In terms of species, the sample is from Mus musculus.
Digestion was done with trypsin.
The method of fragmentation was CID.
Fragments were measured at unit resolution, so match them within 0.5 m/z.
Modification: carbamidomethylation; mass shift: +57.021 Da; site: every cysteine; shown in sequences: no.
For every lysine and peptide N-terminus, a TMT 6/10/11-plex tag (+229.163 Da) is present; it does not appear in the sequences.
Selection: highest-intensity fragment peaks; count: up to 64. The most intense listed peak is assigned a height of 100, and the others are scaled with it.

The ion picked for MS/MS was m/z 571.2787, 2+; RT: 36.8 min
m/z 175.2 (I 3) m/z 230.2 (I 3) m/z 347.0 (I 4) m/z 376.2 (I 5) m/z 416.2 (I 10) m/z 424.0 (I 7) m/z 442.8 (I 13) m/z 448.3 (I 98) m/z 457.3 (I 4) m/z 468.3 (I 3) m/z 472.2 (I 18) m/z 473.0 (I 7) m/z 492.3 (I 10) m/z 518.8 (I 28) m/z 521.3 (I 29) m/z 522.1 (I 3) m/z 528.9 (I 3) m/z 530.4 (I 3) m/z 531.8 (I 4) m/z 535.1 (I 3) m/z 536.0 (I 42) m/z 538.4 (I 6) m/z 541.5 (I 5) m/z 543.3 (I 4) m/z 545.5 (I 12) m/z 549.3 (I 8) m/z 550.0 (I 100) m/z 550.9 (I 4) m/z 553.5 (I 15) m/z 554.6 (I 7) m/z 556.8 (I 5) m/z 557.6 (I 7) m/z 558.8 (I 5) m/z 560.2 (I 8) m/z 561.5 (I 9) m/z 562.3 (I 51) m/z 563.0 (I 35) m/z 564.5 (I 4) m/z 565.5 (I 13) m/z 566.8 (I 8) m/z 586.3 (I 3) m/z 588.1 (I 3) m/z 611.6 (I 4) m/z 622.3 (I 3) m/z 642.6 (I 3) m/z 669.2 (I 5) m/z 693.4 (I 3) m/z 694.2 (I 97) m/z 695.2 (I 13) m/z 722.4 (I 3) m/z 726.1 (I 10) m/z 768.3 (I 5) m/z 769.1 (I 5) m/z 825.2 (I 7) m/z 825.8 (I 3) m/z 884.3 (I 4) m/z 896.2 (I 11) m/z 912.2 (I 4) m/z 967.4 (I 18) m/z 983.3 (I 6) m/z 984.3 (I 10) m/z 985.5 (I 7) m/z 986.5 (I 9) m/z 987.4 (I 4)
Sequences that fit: {"GEYDMAAR": "98%"}
Calculated monoisotopic mass: 1140.5436 Da
Cleavages seen: 5 of 7
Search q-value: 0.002
Protein match: Vacuolar protein sorting-associated protein 41 homolog (Vps41, Q5KU39)
Protein's organism: Mus musculus
Observed mass: 1140.543 Da
Order not shown by the fragments: G1-E2, Y3-D4
Assignments:
175.2	y1
416.2	b2
448.3	y4
562.3	precursor-H2O^2+
694.2	b4
695.2	b4 isotope
726.1	y6
825.2	b5
896.2	b6
967.4	b7